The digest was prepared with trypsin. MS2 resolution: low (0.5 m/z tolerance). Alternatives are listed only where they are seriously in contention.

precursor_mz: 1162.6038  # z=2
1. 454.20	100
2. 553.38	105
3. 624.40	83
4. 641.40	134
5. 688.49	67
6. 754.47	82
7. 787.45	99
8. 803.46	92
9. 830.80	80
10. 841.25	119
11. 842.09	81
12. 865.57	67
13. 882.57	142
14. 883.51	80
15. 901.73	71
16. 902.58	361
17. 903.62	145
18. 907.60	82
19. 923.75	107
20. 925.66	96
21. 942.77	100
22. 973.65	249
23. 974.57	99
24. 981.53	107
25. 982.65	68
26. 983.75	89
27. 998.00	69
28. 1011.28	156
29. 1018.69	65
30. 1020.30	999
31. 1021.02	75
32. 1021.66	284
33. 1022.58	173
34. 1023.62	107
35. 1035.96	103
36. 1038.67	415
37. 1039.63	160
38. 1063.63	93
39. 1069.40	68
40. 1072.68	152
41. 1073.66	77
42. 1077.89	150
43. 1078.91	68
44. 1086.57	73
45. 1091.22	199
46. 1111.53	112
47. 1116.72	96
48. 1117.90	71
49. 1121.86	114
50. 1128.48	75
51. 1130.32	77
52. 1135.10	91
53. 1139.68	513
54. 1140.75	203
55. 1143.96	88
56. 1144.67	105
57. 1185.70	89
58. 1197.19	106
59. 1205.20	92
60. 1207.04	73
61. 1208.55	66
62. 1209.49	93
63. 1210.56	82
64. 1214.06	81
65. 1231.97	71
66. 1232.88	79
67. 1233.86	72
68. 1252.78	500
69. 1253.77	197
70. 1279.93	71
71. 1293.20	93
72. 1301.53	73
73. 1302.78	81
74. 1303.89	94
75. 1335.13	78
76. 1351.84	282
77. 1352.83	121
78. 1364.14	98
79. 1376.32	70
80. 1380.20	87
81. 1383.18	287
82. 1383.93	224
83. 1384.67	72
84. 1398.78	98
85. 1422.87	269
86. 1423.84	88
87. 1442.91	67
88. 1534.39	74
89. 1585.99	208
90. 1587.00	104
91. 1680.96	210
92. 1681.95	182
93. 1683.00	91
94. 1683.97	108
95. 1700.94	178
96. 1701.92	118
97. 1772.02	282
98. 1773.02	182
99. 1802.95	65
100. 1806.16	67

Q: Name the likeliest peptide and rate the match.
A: AVDPAVADYAVITGVQIHNWGK 99%

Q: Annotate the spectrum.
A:
ion	m/z
b5	454.20
b6	553.38
b7	624.40
y5	641.40
y6	754.47
y7-NH3	865.57
y7	882.57
y7 M+1	883.51
b9	902.58
b9 M+1	903.62
b10	973.65
b10 M+1	974.57
y8	981.53
y8 M+1	982.65
y19++	1020.30
y9-NH3	1021.66
y9-NH3 M+1	1022.58
y9	1038.67
y9 M+1	1039.63
b11	1072.68
b11 M+1	1073.66
y20++	1077.89
y10	1139.68
y10 M+1	1140.75
b12	1185.70
y11	1252.78
y11 M+1	1253.77
y12	1351.84
y12 M+1	1352.83
y13	1422.87
y13 M+1	1423.84
b15	1442.91
y14	1585.99
y14 M+1	1587.00
b17	1683.97
y15	1700.94
y15 M+1	1701.92
y16	1772.02
y16 M+1	1773.02
b18-H2O	1802.95

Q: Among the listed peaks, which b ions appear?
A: b5, b6, b7, b9, b10, b11, b12, b15 and b17.

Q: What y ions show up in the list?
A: y5, y6, y7, y8, y9, y10, y11, y12, y13, y14, y15, y16, y19 and y20.

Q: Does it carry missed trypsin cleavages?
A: No.

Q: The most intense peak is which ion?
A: The signal at m/z 1020.30 corresponds to y19++, namely the last 19 residues (PAVADYAVITGVQIHNWGK), charge 2+.